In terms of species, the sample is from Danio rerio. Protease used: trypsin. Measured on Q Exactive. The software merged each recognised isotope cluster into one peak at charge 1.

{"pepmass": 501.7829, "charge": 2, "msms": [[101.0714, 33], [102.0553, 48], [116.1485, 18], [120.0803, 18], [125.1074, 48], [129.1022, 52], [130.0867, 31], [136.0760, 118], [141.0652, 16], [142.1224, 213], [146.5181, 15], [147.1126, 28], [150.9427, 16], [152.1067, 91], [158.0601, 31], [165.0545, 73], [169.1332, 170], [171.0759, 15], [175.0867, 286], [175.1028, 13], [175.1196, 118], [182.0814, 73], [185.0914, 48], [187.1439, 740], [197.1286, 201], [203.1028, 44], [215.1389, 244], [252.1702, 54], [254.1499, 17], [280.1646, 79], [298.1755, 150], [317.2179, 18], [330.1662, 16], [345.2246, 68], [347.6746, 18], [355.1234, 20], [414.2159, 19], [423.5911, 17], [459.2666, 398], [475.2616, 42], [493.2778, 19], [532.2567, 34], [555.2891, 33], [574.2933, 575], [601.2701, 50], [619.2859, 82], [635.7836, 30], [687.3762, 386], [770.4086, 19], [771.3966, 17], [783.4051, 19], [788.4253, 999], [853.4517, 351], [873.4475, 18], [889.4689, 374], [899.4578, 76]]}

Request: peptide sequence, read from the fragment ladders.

Taking the precursor at m/z 501.7829 with its charge of 2+, we get a neutral mass of 1001.551 Da.

Reading the y ions from the C-terminus, with water plus a proton (19.018) as the start:
y1 175.1196: +156.1018 = R
y3 345.2246: +170.1050 = a gap that may be A + V, or G + L/I (this step gives no order)
y4 459.2666: +114.0420 = N
y5 574.2933: +115.0267 = D
y6 687.3762: +113.0829 = L/I
y7 788.4253: +101.0491 = T
y8 889.4689: +101.0436 = T
Difference between MH+ and the last y ion: 113.09 = L/I

Result: LTTLDN[gap 170.1050]R, incomplete where a mass is shown. Each L may be isoleucine.

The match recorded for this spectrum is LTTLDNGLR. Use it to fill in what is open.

The gap of 170.1050 is GL, calculated 170.106.
Calculated mass 1001.551 Da; observed 1001.551 Da.

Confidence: 0.99
Ions assigned:
| m/z | ion |
|---|---|
| 175.1196 | y1+ |
| 185.0914 | internal-TT-H2O |
| 187.1439 | a2+ |
| 197.1286 | b2-H2O+ |
| 203.1028 | internal-TT |
| 215.1389 | b2+ |
| 298.1755 | b3-H2O+ |
| 330.1662 | internal-TLD |
| 345.2246 | y3+ |
| 459.2666 | y4+ |
| 574.2933 | y5+ |
| 687.3762 | y6+ |
| 770.4086 | y7-H2O+ |
| 771.3966 | y7-NH3+ |
| 788.4253 | y7+ |
| 889.4689 | y8+ |